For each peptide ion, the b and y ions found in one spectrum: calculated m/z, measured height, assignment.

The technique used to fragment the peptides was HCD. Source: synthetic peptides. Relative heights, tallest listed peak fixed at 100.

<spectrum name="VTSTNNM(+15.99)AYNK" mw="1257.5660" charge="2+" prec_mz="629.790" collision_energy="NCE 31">
<m_z>147.113 201.123 261.156 288.155 424.219 486.216 495.256 503.246 642.292 756.334 870.377 971.425 1058.457 1159.505</m_z>
<rel_int>38 100 52 2 39 15 40 2 28 38 35 28 98 16</rel_int>
<label>"y1" "b2" "y2" "b3" "y3" "y8²⁺" "y4" "b5" "y5" "y6" "y7" "y8" "y9" "y10"</label>
</spectrum>

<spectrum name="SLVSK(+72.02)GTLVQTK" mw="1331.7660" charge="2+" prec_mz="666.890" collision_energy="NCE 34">
<m_z>147.113 201.123 248.160 300.192 376.219 387.224 473.782 475.287 517.298 566.832 587.340 588.372 689.419 745.409 746.441 946.557 1033.589 1132.657</m_z>
<rel_int>15 100 17 17 28 7 8 26 8 2 1 14 13 2 94 28 91 27</rel_int>
<label>"y1" "b2" "y2" "b3" "y3" "b4" "y8²⁺" "y4" "y9²⁺" "y10²⁺" "b5" "y5" "y6" "b7" "y7" "y8" "y9" "y10"</label>
</spectrum>

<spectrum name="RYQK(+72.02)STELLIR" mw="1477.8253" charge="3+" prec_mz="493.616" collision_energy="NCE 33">
<m_z>175.119 288.203 320.172 324.677 368.193 401.287 448.230 514.371 643.414 648.346 735.378 744.461 831.493 836.426 965.469 1078.553</m_z>
<rel_int>100 57 12 18 10 88 81 97 80 53 19 53 39 10 24 6</rel_int>
<label>"y1" "y2" "b2" "b4²⁺" "b5²⁺" "y3" "b3" "y4" "y5" "b4" "b5" "y6" "y7" "b6" "b7" "b8"</label>
</spectrum>

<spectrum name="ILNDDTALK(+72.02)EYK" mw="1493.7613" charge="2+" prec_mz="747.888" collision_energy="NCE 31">
<m_z>147.113 227.175 310.176 341.218 412.232 439.219 456.245 462.755 571.272 634.804 639.335 672.320 674.835 743.357 752.419 823.456 856.441 924.504 1039.531 1056.557 1154.558 1268.600 1381.685</m_z>
<rel_int>31 100 40 14 1 39 5 1 1 2 69 1 4 3 39 48 1 41 39 2 42 98 21</rel_int>
<label>"y1" "b2" "y2" "b3" "y6²⁺" "y3" "b4" "y7²⁺" "b5" "y10²⁺" "y4" "b6" "b11²⁺" "b7" "y5" "y6" "b8" "y7" "y8" "b9" "y9" "y10" "y11"</label>
</spectrum>

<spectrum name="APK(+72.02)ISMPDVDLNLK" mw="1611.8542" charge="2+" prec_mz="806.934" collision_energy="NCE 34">
<m_z>147.113 169.097 260.197 369.213 374.240 482.297 487.324 569.329 602.351 700.370 701.419 771.416 816.446 913.499 1044.539 1131.571 1244.656 1444.772</m_z>
<rel_int>11 7 7 100 12 12 14 7 10 3 10 7 4 50 7 42 20 8</rel_int>
<label>"y1" "b2" "y2" "b3" "y3" "b4" "y4" "b5" "y5" "b6" "y6" "y13²⁺" "y7" "y8" "y9" "y10" "y11" "y12"</label>
</spectrum>

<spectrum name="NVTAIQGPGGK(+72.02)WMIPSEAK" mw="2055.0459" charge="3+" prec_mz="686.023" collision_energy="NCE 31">
<m_z>147.113 214.119 218.150 266.142 315.166 347.193 386.203 388.205 434.225 499.287 531.277 548.293 609.813 627.346 638.324 641.333 644.361 684.367 686.850 715.361 763.395 775.402 779.390 781.420 835.932 838.442 855.438 871.451 895.463 961.481 1095.579 1218.619 1275.640 1281.659 1372.693 1429.714</m_z>
<rel_int>10 34 18 9 19 4 19 2 6 12 100 6 1 21 1 4 27 8 95 10 1 29 2 3 3 3 1 1 2 39 4 2 2 1 3 3</rel_int>
<label>"y1" "b2" "y2" "y5²⁺" "b3" "y3" "b4" "y7²⁺" "y4" "b5" "y5" "b11²⁺" "y10²⁺" "b6" "y11²⁺" "b12²⁺" "y6" "b7" "y12²⁺" "y13²⁺" "b14²⁺" "y7" "y14²⁺" "b8" "y15²⁺" "b9" "b16²⁺" "y16²⁺" "b10" "y8" "b11" "y10" "y11" "b12" "y12" "y13"</label>
</spectrum>